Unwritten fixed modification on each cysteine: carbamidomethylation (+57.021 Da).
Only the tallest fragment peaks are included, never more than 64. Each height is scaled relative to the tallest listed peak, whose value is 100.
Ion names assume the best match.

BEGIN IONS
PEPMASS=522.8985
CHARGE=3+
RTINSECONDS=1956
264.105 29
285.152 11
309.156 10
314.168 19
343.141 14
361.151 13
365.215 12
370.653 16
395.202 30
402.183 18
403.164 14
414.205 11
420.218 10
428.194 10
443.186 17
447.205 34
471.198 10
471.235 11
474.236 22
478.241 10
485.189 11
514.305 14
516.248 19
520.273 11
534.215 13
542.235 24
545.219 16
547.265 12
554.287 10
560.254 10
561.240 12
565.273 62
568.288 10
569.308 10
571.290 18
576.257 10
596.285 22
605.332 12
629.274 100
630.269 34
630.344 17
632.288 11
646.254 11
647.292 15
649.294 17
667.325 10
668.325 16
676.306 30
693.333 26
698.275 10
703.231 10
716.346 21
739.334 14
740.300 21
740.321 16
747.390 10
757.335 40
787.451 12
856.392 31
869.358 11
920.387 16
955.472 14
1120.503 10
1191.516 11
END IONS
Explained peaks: 395.202 (y3), 542.235 (y4), 629.274 (y5), 757.335 (y6), 920.387 (y7), 1191.516 (y10), 447.205 (b4), 576.257 (b5), 647.292 (b6), 478.241 (y4-CH4SO), 565.273 (y5-CH4SO), 693.333 (y6-CH4SO), 739.334 (y6-H2O), 740.300 (y6-NH3), 370.653 (y6-NH3 2+), 856.392 (y7-CH4SO)
Possible peptides:
1. MMIAEAYQSM[+15.9949]YGR (0.99)
Molecular formula: C66H103N17O21S3; Calculated mass: 1565.6677 Da; Precursor error: +3.8 ppm; Observed mass: 1565.674 Da

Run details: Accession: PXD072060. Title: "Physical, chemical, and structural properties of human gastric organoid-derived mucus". Species listed for the study: Homo sapiens and Sus scrofa domesticus. Proteolysis was carried out with trypsin. MS instrument: Bruker Daltonics timsTOF series.